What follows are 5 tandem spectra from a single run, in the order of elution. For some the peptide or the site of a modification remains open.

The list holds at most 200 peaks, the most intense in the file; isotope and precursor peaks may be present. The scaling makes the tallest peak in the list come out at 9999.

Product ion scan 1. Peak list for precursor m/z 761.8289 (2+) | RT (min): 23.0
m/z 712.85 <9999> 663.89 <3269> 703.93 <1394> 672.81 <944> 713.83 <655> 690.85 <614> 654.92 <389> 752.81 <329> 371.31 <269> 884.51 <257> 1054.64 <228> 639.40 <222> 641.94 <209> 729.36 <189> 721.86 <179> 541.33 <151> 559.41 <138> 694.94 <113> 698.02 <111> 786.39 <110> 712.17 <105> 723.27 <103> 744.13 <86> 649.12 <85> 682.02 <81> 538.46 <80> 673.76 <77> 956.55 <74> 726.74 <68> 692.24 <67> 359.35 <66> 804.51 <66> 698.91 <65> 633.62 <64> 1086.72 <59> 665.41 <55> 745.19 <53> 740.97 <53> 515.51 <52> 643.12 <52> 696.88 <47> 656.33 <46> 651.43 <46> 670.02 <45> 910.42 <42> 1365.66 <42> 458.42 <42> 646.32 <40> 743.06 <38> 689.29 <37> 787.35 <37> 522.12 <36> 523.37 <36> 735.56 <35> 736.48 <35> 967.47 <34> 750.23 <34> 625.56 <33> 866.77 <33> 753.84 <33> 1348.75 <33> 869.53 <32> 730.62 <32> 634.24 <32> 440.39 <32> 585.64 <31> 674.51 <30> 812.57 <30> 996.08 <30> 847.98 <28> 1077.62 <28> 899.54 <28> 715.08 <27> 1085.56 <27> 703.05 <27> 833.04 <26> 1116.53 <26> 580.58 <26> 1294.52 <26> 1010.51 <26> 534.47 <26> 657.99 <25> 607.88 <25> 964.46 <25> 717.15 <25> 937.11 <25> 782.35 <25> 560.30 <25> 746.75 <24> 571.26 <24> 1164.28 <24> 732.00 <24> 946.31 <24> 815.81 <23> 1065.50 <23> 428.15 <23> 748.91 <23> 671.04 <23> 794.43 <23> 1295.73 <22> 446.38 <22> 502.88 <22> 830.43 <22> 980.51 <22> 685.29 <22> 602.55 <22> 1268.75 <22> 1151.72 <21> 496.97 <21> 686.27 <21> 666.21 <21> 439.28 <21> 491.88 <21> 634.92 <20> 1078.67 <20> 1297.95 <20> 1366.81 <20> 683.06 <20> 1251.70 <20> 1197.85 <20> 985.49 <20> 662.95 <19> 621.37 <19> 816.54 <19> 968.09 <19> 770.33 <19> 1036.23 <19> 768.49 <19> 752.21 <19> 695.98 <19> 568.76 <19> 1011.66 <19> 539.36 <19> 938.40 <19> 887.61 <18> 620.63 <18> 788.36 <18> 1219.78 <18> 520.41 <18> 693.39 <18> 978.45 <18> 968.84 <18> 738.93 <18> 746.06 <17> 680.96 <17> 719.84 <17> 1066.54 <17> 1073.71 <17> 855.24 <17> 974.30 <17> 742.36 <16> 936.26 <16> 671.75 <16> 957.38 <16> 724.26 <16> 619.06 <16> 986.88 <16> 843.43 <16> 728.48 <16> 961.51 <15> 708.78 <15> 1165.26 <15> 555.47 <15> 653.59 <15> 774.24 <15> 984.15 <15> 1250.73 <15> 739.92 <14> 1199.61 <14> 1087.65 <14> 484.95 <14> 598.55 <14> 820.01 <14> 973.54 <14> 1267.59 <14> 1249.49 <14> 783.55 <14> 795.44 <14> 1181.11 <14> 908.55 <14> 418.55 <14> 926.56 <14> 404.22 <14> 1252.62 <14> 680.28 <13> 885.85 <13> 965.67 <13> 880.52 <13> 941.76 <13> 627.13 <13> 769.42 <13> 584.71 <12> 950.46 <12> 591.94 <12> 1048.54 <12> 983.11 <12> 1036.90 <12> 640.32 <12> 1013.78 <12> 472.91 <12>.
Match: (tmt)-ESS(ph)RDTS(ph)PVR
Probability correct: 25%
Could also be: (tmt)-ES(ph)SRDTS(ph)PVR (25%)
The peaks do not settle the modification site.
Fragment assignments, taking the likeliest candidate: 371.31 [y3], 639.40 [y5], 640.32 [y5 M+1], 712.85 [precursor-H3PO4^2], 752.81 [precursor-H2O^2], 884.51 [b5], 1054.64 [b7-H3PO4]

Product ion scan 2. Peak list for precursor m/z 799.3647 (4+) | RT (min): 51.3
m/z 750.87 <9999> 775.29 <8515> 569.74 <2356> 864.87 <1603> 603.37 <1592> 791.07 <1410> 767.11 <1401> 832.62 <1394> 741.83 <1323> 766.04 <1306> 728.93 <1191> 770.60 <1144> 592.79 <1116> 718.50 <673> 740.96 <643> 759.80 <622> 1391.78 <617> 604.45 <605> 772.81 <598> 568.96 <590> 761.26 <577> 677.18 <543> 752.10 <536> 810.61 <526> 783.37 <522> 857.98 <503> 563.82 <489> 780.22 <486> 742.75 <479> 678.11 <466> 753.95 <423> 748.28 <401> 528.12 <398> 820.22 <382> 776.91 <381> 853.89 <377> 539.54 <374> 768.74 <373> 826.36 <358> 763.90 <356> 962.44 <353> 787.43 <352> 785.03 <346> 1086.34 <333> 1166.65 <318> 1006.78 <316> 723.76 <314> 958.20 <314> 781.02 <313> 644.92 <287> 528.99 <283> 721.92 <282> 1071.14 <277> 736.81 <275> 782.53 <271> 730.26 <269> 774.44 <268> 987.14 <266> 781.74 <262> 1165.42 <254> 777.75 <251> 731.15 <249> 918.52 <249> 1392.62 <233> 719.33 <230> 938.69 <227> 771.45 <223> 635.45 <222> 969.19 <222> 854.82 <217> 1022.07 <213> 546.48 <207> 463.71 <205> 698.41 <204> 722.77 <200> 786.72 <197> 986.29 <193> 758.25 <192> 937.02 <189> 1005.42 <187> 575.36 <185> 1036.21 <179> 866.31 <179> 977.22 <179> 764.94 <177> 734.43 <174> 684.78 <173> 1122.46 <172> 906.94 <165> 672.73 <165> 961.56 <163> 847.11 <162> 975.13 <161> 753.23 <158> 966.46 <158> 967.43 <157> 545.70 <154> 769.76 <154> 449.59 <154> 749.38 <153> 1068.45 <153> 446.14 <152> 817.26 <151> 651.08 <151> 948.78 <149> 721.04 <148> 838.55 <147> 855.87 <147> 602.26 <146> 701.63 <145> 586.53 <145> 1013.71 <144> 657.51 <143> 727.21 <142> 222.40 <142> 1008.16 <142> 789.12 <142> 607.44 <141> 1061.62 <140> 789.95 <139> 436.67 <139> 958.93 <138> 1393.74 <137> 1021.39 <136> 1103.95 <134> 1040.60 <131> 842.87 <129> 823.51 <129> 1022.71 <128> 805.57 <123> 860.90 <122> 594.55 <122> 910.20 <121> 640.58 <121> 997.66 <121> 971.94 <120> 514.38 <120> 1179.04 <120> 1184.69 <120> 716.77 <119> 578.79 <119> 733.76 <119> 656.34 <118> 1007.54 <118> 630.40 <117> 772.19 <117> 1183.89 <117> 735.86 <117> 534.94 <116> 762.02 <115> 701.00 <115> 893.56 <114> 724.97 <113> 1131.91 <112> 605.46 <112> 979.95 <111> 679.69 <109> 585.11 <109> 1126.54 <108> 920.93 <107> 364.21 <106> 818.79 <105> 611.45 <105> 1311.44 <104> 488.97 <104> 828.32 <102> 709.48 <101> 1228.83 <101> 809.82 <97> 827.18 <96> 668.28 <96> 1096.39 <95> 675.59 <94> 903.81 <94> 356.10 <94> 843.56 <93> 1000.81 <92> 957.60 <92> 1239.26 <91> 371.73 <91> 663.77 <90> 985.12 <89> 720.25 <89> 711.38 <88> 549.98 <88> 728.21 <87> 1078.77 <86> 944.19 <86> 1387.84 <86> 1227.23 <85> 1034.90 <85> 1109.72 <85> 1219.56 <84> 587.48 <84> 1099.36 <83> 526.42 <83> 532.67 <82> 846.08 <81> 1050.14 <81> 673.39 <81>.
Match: (tmt)-RGPAEGEEAGPAERS(ph)PEC(cam)STVDGGSQVR
Probability correct: 98%
Bonds covered: 6 of 27 | Protein: Protein phosphatase 1 regulatory subunit 12C (Ppp1r12c, Q3UMT1) | Residues: 633-660 | Order taken from the database: R1-G10, P11-E13, R14-S15, P16-V21, G24-R28
Fragment assignments: 546.48 [y5], 569.74 [b15-H3PO4^3], 592.79 [b10^2], 603.37 [y6], 604.45 [y6 M+1], 718.50 [y7], 719.33 [y7 M+1], 775.29 [precursor-H3PO4^4], 857.98 [y15^2], 864.87 [b22^3], 1166.65 [b10-NH3], 1391.78 [y13], 1392.62 [y13 M+1]

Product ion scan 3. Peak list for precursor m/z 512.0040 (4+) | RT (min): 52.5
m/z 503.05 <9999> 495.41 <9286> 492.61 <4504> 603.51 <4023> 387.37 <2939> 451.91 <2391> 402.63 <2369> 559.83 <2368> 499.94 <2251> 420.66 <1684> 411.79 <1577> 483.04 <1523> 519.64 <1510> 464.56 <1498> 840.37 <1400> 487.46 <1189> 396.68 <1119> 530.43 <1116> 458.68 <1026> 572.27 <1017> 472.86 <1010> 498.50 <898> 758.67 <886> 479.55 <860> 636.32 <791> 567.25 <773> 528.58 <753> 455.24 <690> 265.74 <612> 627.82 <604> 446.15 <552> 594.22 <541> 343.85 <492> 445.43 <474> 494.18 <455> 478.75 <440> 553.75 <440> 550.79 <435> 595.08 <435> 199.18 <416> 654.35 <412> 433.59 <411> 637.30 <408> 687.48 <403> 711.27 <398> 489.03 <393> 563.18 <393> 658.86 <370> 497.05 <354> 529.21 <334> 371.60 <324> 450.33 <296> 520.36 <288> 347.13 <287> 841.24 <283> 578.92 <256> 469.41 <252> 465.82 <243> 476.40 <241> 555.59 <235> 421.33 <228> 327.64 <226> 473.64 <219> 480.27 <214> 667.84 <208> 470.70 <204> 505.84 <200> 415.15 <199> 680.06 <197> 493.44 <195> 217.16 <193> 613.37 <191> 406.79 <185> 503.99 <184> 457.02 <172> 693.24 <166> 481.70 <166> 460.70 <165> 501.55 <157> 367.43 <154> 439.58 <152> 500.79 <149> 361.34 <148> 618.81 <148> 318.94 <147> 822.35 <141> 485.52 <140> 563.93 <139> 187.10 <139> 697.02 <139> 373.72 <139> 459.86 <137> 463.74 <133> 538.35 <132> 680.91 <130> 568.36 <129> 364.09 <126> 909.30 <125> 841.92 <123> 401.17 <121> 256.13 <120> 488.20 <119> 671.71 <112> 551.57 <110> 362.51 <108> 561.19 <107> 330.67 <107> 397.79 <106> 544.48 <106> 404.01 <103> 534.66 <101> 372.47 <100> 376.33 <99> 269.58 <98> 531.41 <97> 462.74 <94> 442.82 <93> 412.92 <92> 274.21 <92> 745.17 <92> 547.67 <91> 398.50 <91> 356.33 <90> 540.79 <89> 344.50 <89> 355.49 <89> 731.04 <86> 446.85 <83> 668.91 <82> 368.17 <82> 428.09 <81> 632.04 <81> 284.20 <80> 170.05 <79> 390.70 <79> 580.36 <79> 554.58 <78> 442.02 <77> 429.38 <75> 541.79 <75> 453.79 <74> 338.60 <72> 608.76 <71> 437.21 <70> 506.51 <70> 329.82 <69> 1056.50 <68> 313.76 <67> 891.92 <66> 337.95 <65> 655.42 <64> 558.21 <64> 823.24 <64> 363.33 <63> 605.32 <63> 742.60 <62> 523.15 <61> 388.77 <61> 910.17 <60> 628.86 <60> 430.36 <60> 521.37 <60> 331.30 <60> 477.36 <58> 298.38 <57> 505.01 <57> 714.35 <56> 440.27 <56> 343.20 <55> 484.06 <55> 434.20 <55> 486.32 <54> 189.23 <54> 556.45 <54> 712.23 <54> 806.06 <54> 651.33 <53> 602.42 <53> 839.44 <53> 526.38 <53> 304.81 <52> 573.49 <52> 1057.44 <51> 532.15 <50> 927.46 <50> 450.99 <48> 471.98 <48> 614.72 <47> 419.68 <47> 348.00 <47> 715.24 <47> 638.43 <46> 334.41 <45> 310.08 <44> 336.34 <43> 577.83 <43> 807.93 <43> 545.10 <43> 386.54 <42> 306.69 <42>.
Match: (tmt)-S(ph)LGSGESESESRPGK(tmt)
Probability correct: 95%
Could also be: (tmt)-SLGS(ph)GESESESRPGK(tmt) (5%)
The peaks do not settle the modification site.
Bonds covered: 9 of 14 | Protein: Regulator of G-protein signaling 14 (Rgs14, P97492) | Residues: 289-303 | Order taken from the database: S1-G3, S11-R12, P13-K15
Fragment assignments, taking the likeliest candidate: 387.37 [y5^2], 402.63 [y9^3], 420.66 [b6^2], 451.91 [y6^2], 464.56 [b7^2 or y11^3], 469.41 [b3-H3PO4], 479.55 [b8-H3PO4^2], 495.41 [y7^2], 519.64 [b8-H2O^2], 530.43 [y3], 531.41 [y3 M+1], 559.83 [y8^2], 567.25 [b3], 568.36 [b3 M+1], 572.27 [b9^2], 603.51 [y9^2], 636.32 [b4-H2O], 637.30 [b4-H2O M+1], 654.35 [b4], 655.42 [b4 M+1], 667.84 [y10^2], 711.27 [b5], 712.23 [b5 M+1], 758.67 [b12^2], 840.37 [b6], 841.24 [b6 M+1]

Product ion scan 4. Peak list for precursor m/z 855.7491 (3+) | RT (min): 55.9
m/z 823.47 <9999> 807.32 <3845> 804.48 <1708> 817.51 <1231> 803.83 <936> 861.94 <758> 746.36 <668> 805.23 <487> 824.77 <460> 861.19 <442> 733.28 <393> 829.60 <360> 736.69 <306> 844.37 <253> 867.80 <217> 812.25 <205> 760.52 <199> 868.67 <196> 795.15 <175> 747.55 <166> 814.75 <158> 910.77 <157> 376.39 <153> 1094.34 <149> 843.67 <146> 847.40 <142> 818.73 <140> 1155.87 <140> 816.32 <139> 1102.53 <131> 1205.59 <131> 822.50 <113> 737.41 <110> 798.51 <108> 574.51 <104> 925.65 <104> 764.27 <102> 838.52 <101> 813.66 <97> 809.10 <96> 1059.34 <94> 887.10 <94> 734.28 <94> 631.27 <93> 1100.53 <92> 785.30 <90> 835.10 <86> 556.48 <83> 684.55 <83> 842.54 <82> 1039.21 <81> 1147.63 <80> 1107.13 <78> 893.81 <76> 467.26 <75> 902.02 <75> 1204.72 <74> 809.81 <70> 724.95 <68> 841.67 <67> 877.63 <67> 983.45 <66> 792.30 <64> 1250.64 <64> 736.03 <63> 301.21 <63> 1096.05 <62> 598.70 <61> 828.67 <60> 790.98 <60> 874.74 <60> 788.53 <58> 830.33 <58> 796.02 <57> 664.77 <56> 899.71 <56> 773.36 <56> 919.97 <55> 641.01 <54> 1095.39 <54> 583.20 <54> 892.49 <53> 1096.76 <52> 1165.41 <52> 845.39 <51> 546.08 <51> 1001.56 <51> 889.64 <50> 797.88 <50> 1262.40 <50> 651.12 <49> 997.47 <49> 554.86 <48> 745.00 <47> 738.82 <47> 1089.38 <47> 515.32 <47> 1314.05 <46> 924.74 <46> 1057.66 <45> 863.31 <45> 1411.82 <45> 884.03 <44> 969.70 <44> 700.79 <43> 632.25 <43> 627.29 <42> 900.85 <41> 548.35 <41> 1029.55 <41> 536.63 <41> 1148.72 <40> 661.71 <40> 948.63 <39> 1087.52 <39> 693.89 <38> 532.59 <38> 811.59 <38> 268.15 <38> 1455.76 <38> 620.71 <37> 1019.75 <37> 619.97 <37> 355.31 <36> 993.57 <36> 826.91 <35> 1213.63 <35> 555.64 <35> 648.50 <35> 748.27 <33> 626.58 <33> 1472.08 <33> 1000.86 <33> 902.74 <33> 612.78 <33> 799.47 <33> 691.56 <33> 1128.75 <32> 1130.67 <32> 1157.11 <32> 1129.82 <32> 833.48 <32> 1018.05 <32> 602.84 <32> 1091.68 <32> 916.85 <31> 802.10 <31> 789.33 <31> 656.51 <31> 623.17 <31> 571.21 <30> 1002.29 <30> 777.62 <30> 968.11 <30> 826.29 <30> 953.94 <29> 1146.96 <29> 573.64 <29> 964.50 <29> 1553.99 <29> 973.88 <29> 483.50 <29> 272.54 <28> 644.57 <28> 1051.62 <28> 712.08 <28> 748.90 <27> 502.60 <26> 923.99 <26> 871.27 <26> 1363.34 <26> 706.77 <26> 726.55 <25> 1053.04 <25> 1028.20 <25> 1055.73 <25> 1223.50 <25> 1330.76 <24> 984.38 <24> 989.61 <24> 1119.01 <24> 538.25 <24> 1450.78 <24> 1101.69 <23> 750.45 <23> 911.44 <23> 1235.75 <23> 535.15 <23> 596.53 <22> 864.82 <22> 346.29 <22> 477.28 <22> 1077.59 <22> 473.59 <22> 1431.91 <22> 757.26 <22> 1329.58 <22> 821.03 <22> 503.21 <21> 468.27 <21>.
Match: (tmt)-GSQEDDPAASQRPPS(ph)NSGVK(tmt)
Probability correct: 55%
Could also be: (tmt)-GSQEDDPAASQRPPSNS(ph)GVK(tmt) (30%); (tmt)-GSQEDDPAAS(ph)QRPPSNSGVK(tmt) (5%)
The peaks do not settle the modification site.
Protein: Transcription factor 20 (Tcf20, Q9EPQ8) | Residues: 655-674
Fragment assignments, taking the likeliest candidate: 736.69 [b12^2], 746.36 [b5], 747.55 [b5 M+1], 803.83 [y14-H3PO4^2], 804.48 [y13^2], 823.47 [precursor-H3PO4^3], 861.19 [b6], 861.94 [y15-H3PO4^2], 867.80 [b15-H3PO4^2]

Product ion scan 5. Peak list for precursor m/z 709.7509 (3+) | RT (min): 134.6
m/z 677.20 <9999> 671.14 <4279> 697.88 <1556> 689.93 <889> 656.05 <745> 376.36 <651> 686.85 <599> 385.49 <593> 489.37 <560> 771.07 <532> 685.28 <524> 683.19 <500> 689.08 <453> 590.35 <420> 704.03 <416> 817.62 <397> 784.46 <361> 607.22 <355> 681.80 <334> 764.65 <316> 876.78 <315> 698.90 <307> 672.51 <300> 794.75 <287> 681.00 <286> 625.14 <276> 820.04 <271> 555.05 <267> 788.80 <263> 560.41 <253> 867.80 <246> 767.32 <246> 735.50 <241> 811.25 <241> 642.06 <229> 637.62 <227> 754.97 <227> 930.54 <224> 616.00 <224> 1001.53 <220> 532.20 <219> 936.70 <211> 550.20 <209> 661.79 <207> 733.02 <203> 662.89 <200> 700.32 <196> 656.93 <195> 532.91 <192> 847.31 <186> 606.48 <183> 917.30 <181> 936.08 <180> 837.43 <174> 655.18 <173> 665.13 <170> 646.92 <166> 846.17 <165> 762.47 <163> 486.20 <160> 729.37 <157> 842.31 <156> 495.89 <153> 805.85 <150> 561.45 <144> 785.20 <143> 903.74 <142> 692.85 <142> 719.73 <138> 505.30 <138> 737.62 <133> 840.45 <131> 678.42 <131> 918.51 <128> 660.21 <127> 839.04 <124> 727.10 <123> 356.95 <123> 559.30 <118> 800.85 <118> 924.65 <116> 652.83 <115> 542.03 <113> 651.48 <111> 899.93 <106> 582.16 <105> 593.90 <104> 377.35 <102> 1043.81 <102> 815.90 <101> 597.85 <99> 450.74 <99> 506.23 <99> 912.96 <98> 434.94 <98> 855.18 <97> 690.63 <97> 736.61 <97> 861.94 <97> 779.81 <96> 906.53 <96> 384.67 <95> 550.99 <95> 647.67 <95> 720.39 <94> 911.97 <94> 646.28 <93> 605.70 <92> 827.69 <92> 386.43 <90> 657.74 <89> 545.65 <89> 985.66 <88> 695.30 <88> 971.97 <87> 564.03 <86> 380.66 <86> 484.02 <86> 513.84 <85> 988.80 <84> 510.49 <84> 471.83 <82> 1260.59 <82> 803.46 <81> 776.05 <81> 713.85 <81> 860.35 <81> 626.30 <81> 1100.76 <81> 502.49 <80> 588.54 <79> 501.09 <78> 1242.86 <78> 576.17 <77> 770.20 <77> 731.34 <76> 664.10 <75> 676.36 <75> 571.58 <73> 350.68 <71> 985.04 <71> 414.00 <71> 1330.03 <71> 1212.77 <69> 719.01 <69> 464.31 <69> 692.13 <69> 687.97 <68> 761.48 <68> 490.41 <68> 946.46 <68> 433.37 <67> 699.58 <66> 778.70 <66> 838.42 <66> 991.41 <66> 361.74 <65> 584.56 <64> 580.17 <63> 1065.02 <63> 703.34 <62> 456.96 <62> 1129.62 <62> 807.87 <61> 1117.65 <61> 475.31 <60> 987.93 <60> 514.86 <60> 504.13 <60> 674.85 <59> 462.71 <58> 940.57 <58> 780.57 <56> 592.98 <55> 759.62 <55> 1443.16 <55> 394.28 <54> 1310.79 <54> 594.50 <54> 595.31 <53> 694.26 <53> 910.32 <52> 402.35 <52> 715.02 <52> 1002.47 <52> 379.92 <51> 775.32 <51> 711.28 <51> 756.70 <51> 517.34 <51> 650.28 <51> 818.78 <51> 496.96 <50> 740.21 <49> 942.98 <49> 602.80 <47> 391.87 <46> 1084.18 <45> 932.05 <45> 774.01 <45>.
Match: (tmt)-K(tmt)IS(ph)GTTALQEALK(tmt)
Probability correct: 65%
Could also be: (tmt)-K(tmt)ISGTT(ph)ALQEALK(tmt) (20%); (tmt)-K(tmt)ISGT(ph)TALQEALK(tmt) (10%)
The peaks do not settle the modification site.
Fragment assignments, taking the likeliest candidate: 376.36 [y1], 377.35 [y1 M+1], 385.49 [b3-H3PO4^2], 489.37 [y2], 490.41 [y2 M+1], 560.41 [y3], 607.22 [b8-H3PO4^2], 656.05 [b8^2], 671.14 [b9-H3PO4^2], 677.20 [precursor-H3PO4^3], 689.93 [y4], 735.50 [b10-H3PO4^2], 784.46 [b10^2], 817.62 [y5], 818.78 [y5 M+1], 820.04 [b11^2], 876.78 [b12^2], 930.54 [y6]

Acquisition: Organism(s): Mus musculus. Sample conditions: material: striatum; treatment: L-DOPA; extract: phosphopeptide enrichment (Fe-NTA). Peptides were produced with trypsin as the protease. Instrument used: Orbitrap Fusion. Fragmentation used: CID. Low-resolution MS/MS; allow 0.5 m/z on fragment masses.